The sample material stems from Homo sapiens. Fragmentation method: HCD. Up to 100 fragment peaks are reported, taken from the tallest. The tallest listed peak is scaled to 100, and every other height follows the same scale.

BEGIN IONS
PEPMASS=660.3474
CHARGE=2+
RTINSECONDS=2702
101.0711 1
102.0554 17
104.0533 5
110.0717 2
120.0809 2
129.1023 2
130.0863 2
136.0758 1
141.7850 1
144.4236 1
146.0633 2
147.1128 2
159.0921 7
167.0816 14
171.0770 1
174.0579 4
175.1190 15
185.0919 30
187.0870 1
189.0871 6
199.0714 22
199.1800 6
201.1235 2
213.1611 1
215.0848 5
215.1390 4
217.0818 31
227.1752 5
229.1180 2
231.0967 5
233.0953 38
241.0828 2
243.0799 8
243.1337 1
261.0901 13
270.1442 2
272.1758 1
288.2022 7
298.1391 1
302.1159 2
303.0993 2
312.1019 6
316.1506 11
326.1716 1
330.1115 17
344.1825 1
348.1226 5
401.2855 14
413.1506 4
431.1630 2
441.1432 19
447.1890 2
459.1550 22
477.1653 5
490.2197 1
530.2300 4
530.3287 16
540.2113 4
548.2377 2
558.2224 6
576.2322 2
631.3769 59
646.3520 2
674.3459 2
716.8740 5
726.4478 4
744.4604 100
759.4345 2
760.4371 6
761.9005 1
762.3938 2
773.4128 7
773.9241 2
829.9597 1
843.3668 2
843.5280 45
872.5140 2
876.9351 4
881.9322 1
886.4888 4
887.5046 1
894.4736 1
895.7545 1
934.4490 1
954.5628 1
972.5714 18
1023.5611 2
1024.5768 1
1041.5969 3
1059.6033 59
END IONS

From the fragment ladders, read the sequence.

For precursor m/z 660.3474 and charge 2+: neutral mass 1318.680 Da.

From the C-terminus, the y series, with water plus one proton (19.018) as its origin:
y1 175.1190: +156.1012 = R
y2 288.2022: +113.0832 = L/I
y3 401.2855: +113.0833 = L/I
y4 530.3287: +129.0432 = E
y5 631.3769: +101.0482 = T
y6 744.4604: +113.0835 = L/I
y7 843.5280: +99.0676 = V
y8 972.5714: +129.0434 = E
y9 1059.6033: +87.0319 = S
Difference between MH+ and the last y ion: 260.08 = a gap that may be E + M (this step gives no order)

b ladder (N-terminus first), start = proton (1.007):
b2 261.0901: +260.0828 = a gap that may be E + M (this step gives no order)
b3 348.1226: +87.0325 = S
b4 477.1653: +129.0427 = E
b5 576.2322: +99.0669 = V

Sequence with mass gaps: <260.0828>SEVLTELLR. I and L are not distinguished.

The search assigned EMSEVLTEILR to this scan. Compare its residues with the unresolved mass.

260.0828 Da is EM, whose residues add up to 260.083.
Total: 1318.680 Da calculated, 1318.680 Da from the precursor.

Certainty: 0.99
Fragment ions: 102.06 (a1); 104.05 (Imm-M); 175.12 (y1); 189.09 (internal-SE-CO); 199.07 (internal-SE-H2O); 199.18 (internal-IL-CO); 201.12 (internal-EV-CO); 213.16 (internal-VL); 215.14 (internal-LT); 217.08 (internal-SE); 227.18 (internal-IL); 229.12 (internal-EV); 231.10 (internal-TE); 233.10 (a2); 243.08 (b2-H2O); 243.13 (internal-EI); 261.09 (b2); 288.20 (y2); 298.14 (internal-SEV-H2O); 316.15 (internal-SEV); 326.17 (internal-LTE-H2O); 330.11 (b3-H2O); 344.18 (internal-LTE); 348.12 (b3); 401.29 (y3); 447.19 (internal-MSEV); 459.16 (b4-H2O); 477.17 (b4); 530.33 (y4); 548.24 (a5); 558.22 (b5-H2O); 576.23 (b5); 631.38 (y5); 726.45 (y6-H2O); 744.46 (y6); 843.53 (y7); 954.56 (y8-H2O); 972.57 (y8); 1041.60 (y9-H2O); 1059.60 (y9)